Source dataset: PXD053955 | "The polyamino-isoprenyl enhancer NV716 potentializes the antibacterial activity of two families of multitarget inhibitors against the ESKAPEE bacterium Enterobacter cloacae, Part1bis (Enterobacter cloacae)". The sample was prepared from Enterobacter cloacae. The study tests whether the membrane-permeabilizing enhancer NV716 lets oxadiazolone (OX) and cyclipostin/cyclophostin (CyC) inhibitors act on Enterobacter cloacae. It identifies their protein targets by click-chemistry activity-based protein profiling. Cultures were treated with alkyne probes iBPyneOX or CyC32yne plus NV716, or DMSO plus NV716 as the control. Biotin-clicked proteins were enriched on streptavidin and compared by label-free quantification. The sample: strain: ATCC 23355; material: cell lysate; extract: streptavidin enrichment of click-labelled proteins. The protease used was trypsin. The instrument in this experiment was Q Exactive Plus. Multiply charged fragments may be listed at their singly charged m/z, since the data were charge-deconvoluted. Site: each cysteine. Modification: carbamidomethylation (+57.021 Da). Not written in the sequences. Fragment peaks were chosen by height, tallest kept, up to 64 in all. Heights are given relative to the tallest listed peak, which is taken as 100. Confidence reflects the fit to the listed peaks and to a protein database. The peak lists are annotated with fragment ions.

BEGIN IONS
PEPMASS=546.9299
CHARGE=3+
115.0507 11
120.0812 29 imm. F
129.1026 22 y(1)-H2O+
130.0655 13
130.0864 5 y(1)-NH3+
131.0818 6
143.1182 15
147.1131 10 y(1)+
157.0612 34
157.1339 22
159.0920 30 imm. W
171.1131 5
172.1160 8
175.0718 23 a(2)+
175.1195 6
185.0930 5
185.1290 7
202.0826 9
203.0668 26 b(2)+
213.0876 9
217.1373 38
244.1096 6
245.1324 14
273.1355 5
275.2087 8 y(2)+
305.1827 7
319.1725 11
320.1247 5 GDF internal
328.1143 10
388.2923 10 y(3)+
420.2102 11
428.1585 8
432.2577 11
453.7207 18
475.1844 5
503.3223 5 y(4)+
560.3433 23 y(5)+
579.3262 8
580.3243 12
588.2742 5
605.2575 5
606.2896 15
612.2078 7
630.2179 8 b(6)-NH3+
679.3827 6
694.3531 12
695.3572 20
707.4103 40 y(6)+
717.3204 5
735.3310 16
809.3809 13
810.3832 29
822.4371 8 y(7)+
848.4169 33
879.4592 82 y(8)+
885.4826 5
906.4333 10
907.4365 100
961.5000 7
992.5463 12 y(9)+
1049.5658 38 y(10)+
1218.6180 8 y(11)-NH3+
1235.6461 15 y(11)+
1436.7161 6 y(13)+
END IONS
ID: SDSNWGIGDFGDLKK
Estimated probability: 99%
Not ruled out: none close
Mods: none
Chemical formula: C72H107N19O25
Calculated mass: 1637.7686 Da
Explained intensity: 41%
Bond coverage: 12 of 14
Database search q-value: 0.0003
Order taken from the database: S1-D2, S3-N4